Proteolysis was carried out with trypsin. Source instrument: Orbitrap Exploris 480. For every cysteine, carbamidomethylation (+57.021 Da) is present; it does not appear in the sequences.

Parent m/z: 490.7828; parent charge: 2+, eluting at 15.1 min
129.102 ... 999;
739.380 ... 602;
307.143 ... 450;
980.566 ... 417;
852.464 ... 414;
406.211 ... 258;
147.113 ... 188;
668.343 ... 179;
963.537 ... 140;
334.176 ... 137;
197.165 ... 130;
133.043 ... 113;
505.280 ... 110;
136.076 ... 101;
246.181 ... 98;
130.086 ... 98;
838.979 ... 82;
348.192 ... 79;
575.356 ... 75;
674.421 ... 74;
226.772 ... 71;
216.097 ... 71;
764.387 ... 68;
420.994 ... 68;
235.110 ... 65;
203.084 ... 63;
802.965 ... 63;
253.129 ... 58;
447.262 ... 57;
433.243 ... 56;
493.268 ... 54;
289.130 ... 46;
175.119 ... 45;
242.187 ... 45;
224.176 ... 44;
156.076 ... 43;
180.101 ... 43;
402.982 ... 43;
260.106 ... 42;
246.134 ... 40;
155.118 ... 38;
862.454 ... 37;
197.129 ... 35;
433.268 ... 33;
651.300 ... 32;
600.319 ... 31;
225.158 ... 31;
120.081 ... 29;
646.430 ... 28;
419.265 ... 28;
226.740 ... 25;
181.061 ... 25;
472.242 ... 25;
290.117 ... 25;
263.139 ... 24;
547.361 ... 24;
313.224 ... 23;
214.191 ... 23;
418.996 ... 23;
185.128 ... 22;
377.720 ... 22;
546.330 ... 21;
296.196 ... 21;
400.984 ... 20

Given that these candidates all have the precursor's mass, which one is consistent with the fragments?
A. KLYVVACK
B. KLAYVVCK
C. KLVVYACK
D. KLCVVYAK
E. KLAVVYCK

Best fit: B
b and y ions that find a matching peak: 6 for A, 11 for B, 6 for C, 4 for D and 8 for E.

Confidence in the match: firm
Interpreted peaks:
mz,ion
129.102,y1-H2O
130.086,y1-NH3
133.043,Imm-C(cam)
136.076,Imm-Y
147.113,y1
185.128,LA internal
214.191,a2
224.176,b2-H2O
225.158,b2-NH3
235.110,AY internal
242.187,b2
260.106,VC internal
263.139,YV internal
289.130,y2-H2O
290.117,y2-NH3
296.196,b3-NH3
307.143,y2
313.224,b3
334.176,AYV internal
348.192,LAY internal
406.211,y3
433.243,AYVV internal
447.262,LAYV internal
505.280,y4
547.361,a5
575.356,b5
646.430,a6
668.343,y5
674.421,b6
739.380,y6
852.464,y7